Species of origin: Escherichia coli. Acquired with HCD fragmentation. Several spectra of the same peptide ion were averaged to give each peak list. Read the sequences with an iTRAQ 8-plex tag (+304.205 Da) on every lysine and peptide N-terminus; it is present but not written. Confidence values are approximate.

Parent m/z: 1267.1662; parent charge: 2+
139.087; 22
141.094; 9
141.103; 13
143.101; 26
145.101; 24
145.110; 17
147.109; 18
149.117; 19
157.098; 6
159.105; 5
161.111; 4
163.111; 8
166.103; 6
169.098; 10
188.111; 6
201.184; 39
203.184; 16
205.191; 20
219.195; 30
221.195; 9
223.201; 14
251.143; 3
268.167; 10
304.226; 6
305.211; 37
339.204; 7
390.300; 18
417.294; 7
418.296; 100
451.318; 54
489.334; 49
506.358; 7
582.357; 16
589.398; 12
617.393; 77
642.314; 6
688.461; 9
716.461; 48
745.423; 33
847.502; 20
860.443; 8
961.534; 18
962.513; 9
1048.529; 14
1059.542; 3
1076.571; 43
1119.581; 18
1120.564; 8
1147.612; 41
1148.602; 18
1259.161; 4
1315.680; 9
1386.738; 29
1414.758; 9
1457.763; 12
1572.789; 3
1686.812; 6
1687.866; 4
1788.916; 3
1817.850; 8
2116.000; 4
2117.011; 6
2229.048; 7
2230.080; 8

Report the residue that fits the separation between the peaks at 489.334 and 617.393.
That is a gap of 128.059, so it matches glutamine (Q) (residue mass 128.059).

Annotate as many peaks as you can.
141.10 is AP-CO internal, 169.10 is AP internal, 268.17 is PAV internal, 305.21 is intact tag, 339.20 is APAV internal, 390.30 is a1+, 418.30 is b1+, 451.32 is y1+, 489.33 is b2+, 582.36 is y2+, 589.40 is a3+, 617.39 is b3+, 688.46 is a4+, 716.46 is b4+, 745.42 is y3+, 847.50 is b5+, 860.44 is y4+, 961.53 is b6+, 1048.53 is y6+, 1059.54 is b7-NH3+, 1076.57 is b7+, 1119.58 is y7+, 1147.61 is b8+, 1148.60 is b8+ isotope, 1315.68 is b10+, 1386.74 is y10+, 1414.76 is b11+, 1457.76 is y11+, 1686.81 is y13+, 1788.92 is b15+, 1817.85 is y14+, 2116.00 is y17+, 2117.01 is y17+ isotope

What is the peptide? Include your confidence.
IAQVMNDAPAVASTDYMK
Match confidence: firm, 99%

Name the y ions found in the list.
y1, y2, y3, y4, y6, y7, y10, y11, y13, y14 and y17.

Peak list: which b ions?
b1, b2, b3, b4, b5, b6, b7, b8, b10, b11 and b15.

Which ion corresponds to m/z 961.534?
Ion: b6+. m/z: 961.534. Corresponds to the first 6 residues (IAQVMN), charge 1+.